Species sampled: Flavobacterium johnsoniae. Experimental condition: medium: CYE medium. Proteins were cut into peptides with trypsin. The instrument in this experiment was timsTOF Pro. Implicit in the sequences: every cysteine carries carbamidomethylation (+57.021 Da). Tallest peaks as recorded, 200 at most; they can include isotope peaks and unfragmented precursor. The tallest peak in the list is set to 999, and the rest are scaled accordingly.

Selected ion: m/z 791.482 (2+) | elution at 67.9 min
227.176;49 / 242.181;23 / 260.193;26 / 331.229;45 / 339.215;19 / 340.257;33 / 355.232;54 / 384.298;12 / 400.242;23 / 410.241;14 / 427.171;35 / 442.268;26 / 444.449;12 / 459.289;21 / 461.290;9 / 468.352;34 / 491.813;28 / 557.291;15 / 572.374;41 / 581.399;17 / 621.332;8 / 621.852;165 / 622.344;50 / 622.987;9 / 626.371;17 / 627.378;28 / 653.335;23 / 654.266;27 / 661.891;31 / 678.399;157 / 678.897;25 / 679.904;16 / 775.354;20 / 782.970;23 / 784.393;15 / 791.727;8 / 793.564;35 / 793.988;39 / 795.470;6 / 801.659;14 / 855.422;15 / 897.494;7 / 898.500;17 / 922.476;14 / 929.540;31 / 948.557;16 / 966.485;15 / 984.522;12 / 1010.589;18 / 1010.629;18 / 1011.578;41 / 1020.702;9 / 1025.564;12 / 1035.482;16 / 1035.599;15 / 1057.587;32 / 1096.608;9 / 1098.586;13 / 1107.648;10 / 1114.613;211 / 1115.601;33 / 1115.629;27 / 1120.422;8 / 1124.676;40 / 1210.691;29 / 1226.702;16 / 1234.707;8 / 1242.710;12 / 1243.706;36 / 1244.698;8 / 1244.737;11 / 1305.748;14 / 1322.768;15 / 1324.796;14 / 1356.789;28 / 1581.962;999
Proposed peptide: IIIKGEENLLQAIK
Match confidence: 99%
Modifications: none; Formula: C72H128N18O21; Calculated monoisotopic mass: 1580.9501 Da; Bonds covered: 9 of 13; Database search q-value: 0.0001; Organism: Flavobacterium johnsoniae; Measured neutral mass: 1580.949 Da; Residues the ladder does not order: E6-N8, I13-K14
Peak labels: 227.18 b2, 260.19 y2, 331.23 y3, 340.26 b3, 355.23 int LLQ, 442.27 y4-NH3, 459.29 y4, 468.35 b4, 572.37 y5, 621.85 y11++, 626.37 b11++, 661.89 b12++, 678.40 y12++, 678.90 y12++ M+1, 782.97 prec-NH3++, 897.49 b8, 1010.59 b9, 1057.59 y9, 1096.61 y10-H2O, 1114.61 y10, 1234.71 b11-NH3, 1242.71 y11, 1305.75 b12-NH3, 1322.77 b12, 1581.96 prec